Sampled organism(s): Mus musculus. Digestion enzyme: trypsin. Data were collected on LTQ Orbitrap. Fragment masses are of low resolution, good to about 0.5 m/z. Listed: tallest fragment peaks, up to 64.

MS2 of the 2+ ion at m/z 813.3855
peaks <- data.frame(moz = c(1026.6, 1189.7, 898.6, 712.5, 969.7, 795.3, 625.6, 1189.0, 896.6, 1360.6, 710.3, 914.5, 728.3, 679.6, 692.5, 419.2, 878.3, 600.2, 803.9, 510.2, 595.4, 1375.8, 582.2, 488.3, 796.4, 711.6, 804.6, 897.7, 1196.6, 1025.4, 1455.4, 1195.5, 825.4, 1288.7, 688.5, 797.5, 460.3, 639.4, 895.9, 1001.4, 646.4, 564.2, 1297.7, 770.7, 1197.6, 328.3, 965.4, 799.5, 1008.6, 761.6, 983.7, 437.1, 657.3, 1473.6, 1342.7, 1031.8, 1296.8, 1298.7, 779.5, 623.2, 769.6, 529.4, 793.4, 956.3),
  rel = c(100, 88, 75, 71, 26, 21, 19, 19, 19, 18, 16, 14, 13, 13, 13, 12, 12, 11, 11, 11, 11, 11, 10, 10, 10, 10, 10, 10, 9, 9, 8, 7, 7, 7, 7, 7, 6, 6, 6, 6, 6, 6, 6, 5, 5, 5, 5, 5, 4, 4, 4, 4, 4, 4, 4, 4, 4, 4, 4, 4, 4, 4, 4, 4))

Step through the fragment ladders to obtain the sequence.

Precursor at m/z 813.3855 and 2+, hence neutral mass 1624.756 Da.

Reading from the C-terminal end, the y series starts at water plus a proton (19.018):
y? 510.2: +491.2 = a gap, left open
y? 625.6: +115.4 = D
y? 712.5: +86.9 = S
y? 898.6: +186.1 = a mass that would fit W, or A + D, or E + G, or S + V
y? 969.7: +71.1 = A
y? 1026.6: +56.9 = G
y? 1189.7: +163.1 = Y
y? 1288.7: +99.0 = V
y? 1375.8: +87.1 = S
MH+ exceeds the last y ion by 250.0, corresponding to a mass that would fit H + L/I, or S + Y

b series (read from the N-terminus; start 1.007, a proton):
b? 437.1: +436.1 = a gap, left open
b? 600.2: +163.1 = Y
b? 657.3: +57.1 = G
b? 728.3: +71.0 = A
b? 914.5: +186.2 = a mass that would fit W, or A + D, or E + G, or S + V
b? 1001.4: +86.9 = S
b? 1360.6: +359.2 = a gap, left open
b? 1473.6: +113.0 = L/I
From the final b ion to the whole peptide (MH+ minus water): 134.2 = a gap, left open

The complement of y 510.2 lies 244.0 from b 1360.6: a mass that would fit D + E, or F + P, or L/I + M, or M(+15.99) + P

That gives [250.0 Da]SVYGA[186.2 Da]SD[244.0 Da]L[134.2 Da]; these steps do not settle the rest. L is written for L/I.

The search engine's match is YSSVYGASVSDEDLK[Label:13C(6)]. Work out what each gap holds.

Gap 250.0 -> YS (250.095)
Gap 186.2 -> SV (186.100)
Gap 244.0 -> ED (244.070)
Gap 134.2 -> K[Label:13C(6)] (134.115)
Whole peptide: calculated 1624.756 Da, measured 1624.756.

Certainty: 99%
Peak annotations: 1026.6: y10, 1189.7: y11, 898.6: y8, 712.5: y6, 969.7: y9, 625.6: y5, 896.6: b9-H2O, 1360.6: b13, 710.3: b7-H2O, 914.5: b9, 728.3: b7, 679.6: y13-H2O^2+, 419.2: b4-H2O, 600.2: b5, 510.2: y4, 595.4: y11^2+, 1375.8: y13, 582.2: b5-H2O, 804.6: parent-H2O^2+, 897.7: b9-H2O iso1, 1288.7: y12, 688.5: y13^2+, 639.4: b6-H2O, 1001.4: b10, 1008.6: y10-H2O, 983.7: b10-H2O, 437.1: b4, 657.3: b6, 1473.6: b14, 1342.7: b13-H2O, 793.4: y7-H2O